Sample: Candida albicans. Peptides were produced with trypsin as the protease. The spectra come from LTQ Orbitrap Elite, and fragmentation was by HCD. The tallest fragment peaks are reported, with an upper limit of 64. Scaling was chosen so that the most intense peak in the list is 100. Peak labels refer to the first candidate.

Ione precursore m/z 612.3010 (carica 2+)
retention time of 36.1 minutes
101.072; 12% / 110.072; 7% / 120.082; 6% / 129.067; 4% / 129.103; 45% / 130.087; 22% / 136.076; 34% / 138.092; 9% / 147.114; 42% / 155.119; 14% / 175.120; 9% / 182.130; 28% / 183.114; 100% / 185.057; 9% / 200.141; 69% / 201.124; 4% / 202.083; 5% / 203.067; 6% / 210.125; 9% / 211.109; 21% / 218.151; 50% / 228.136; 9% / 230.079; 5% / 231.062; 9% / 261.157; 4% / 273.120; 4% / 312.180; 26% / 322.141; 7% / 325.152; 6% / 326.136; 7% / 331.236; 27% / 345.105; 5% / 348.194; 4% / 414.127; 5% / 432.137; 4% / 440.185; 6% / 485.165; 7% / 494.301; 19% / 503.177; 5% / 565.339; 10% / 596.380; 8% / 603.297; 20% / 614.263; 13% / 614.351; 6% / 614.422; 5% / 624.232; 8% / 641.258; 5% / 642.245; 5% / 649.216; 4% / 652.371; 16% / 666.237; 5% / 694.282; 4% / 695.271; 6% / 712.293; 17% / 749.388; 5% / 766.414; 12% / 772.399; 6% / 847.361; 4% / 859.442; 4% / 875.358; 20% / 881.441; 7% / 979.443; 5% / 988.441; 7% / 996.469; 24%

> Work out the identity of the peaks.
- y1 +K, 147.114
- y2 +A, 218.151
- y3 +L, 331.236
- y4 +Y, 494.301
- y5 +A, 565.339
- y6 +S, 652.371
- y7 +N, 766.414
- y8 +D, 881.441
- y9 +D, 996.469
- b2 +QV, 228.136
- y1-H2O, 129.103
- y1-NH3, 130.087
- y2-NH3, 201.124
- y7-NH3, 749.388
- y9-NH3, 979.443
- b2-H2O, 210.125
- b2-NH3, 211.109
- b3-H2O, 325.152
- b3-NH3, 326.136
- b4-H2O, 440.185
- b6-H2O, 641.258
- b6-NH3, 642.245
- b7-H2O, 712.293
- b8-H2O, 875.358
- b9-H2O, 988.441
- a1, 101.072
- a2, 200.141
- precursor-H2O++, 603.297
- internal NS, 202.083
- internal DD-CO, 203.067
- internal DN, 230.079
- internal DD, 231.062
- internal NSA, 273.120
- internal SAY, 322.141
- internal DDN, 345.105
- internal AYL, 348.194
- internal DDNS, 432.137
- imm. Y, 136.076

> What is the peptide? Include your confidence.
QVDDNSAYLAK
Certainty: high

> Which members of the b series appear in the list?
b2.

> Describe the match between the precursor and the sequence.
The calculated m/z equals 612.2988; accordingly, the error equals +3.6 ppm.

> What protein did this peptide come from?
Translation elongation factor EF1B gamma (CAM1, A0A1D8PKC3), residues 120 to 130.

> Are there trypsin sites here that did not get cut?
There are none.